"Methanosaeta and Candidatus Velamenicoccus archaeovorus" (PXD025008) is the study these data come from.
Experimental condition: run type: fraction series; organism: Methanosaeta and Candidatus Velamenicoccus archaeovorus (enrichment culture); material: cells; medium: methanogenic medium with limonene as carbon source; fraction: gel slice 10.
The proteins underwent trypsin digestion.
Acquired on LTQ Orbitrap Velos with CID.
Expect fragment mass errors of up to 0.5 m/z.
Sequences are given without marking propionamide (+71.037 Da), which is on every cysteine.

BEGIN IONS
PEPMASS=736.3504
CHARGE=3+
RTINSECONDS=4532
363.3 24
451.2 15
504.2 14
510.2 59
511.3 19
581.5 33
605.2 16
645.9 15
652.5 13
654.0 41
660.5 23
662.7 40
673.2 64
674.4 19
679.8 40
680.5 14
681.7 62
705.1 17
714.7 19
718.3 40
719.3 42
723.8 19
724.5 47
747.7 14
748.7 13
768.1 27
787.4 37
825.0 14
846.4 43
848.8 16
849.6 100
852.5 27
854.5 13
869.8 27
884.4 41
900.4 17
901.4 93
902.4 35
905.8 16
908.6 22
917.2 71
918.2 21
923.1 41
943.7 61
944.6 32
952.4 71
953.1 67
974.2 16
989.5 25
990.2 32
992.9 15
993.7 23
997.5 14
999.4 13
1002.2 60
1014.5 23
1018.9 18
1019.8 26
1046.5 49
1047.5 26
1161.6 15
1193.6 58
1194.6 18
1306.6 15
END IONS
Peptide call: GFVAEDQVAEFLNNYFTSR (confident)
Modified residues: none
Precursor error: -1.7 ppm
Backbone bonds with an ion: 13 of 18
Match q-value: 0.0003
Residues the ladder does not order: G1-F2, D6-V8, T17-R19
Fragment ions:
363.3,y(3)
451.2,y(7)++
504.2,b(5)
510.2,y(4)
511.3,y(4) isotope
581.5,y(9)++
645.9,y(10)++
654.0,b(12)++
673.2,y(5)
674.4,y(5) isotope
681.7,y(11)++
768.1,b(14)++
787.4,y(6)
846.4,b(8)
849.6,b(15)++
852.5,y(14)++
901.4,y(7)
902.4,y(7) isotope
917.2,y(15)++
923.1,b(16)++
952.4,y(16)++
997.5,y(8)-NH3
1002.2,y(17)++
1014.5,y(8)
1046.5,b(10)
1047.5,b(10) isotope
1161.6,y(9)
1193.6,b(11)
1194.6,b(11) isotope
1306.6,b(12)